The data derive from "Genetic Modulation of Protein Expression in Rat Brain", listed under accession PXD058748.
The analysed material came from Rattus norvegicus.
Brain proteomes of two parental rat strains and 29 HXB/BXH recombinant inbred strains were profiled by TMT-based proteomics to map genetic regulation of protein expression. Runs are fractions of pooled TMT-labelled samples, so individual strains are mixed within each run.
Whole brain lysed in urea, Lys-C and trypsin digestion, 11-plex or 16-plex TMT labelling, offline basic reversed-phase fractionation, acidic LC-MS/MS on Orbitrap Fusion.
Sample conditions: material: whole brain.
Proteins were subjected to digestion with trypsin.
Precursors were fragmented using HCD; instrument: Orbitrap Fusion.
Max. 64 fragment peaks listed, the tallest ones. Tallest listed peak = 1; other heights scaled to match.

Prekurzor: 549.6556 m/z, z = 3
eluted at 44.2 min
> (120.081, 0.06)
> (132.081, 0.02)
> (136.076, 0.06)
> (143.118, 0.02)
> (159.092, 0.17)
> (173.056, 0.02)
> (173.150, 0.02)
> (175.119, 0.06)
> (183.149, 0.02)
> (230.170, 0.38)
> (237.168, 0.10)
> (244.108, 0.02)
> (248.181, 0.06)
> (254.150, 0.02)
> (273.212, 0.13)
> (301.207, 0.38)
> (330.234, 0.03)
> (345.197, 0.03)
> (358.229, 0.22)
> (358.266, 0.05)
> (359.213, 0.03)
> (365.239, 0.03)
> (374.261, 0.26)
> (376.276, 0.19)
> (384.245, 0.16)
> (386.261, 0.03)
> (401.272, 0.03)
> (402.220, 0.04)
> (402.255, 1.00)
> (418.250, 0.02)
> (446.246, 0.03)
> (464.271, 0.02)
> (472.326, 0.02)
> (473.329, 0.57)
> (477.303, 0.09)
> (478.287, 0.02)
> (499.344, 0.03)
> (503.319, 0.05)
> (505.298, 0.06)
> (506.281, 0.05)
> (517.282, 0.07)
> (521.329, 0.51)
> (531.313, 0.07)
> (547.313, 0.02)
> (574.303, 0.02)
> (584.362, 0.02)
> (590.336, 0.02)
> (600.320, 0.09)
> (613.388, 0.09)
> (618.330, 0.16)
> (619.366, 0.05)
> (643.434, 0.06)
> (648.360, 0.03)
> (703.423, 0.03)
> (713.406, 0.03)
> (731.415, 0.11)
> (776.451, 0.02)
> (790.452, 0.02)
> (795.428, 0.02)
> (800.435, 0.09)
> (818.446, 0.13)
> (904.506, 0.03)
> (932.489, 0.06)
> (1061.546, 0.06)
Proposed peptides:
#1 [TMT6plex]-DTATLSWGLPK[TMT6plex] - 0.99
Elemental formula: C70[13C]8H125N15[15N]2O21
Theoretical neutral mass: 1645.9445 Da
Organism: Rattus norvegicus
Stretches of unproven order: none
Peak annotations: 376.276 [y1]; 473.329 [y2]; 237.168 [y2++]; 643.434 [y4]; 345.197 [b1]; 446.246 [b2]; 517.282 [b3]; 618.330 [b4]; 731.415 [b5]; 818.446 [b6]; 1061.546 [b8]; 358.266 [y1-H2O]; 600.320 [b4-H2O]; 713.406 [b5-H2O]; 800.435 [b6-H2O]; 418.250 [a2]; 590.336 [a4]; 703.423 [a5]; 790.452 [a6]; 159.092 [Imm-W]; 230.170 [intact tag]